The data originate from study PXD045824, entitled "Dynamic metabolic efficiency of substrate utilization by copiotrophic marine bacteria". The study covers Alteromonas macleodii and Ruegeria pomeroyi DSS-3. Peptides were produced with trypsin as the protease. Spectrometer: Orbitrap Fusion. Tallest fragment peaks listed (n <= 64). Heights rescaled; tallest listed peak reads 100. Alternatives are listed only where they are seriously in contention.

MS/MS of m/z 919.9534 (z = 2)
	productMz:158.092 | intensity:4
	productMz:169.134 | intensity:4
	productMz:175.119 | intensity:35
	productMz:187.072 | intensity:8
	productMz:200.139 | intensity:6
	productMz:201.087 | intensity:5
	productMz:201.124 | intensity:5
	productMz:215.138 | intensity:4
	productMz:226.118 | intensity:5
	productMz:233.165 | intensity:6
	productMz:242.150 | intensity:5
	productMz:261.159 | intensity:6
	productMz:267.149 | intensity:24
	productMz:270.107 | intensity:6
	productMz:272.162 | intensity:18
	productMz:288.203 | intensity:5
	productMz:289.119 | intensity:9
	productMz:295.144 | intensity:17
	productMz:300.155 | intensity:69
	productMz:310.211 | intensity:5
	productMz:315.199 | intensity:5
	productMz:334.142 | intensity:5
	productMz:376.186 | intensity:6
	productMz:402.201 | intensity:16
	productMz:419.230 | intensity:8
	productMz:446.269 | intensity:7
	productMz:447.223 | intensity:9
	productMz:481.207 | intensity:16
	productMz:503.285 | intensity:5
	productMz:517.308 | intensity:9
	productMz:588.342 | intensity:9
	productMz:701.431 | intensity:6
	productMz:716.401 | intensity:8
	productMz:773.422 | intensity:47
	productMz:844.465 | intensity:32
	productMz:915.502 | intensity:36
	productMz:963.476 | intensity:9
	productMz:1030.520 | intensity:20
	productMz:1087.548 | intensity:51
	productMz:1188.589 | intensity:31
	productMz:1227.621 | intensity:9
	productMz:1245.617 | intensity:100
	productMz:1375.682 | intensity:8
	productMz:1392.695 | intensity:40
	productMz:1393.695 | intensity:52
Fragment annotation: 175.119 (y(1)); 288.203 (y(2)); 446.269 (y(4)); 517.308 (y(5)); 588.342 (y(6)); 716.401 (y(7)); 773.422 (y(8)); 844.465 (y(9)); 915.502 (y(10)); 1030.520 (y(11)); 1087.548 (y(12)); 1188.589 (y(13)); 1245.617 (y(14)); 1392.695 (y(15)); 187.072 (b(2)); 300.155 (b(3)); 447.223 (b(4)); 158.092 (y(1)-NH3); 1227.621 (y(14)-H2O); 1375.682 (y(15)-NH3); 272.162 (a(3)); 419.230 (a(4)); 215.138 (int TL); 233.165 (int IF-CO); 261.159 (int IF); 267.149 (int FF-CO); 295.144 (int FF); 376.186 (int DIF); 1393.695 (y(15) iso1)
Possible identities:
* ADIFFGTGDAAGQAAGTLR	confident, 99%
Chemical formula: C80H123N23O27 | Error: -2.0 ppm | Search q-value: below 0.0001 | Protein match: peptidoglycan lytic exotransglycosylase (SPO3885, Q5LLN7) | Residues: 306-324 | Observed mass: 1837.892 Da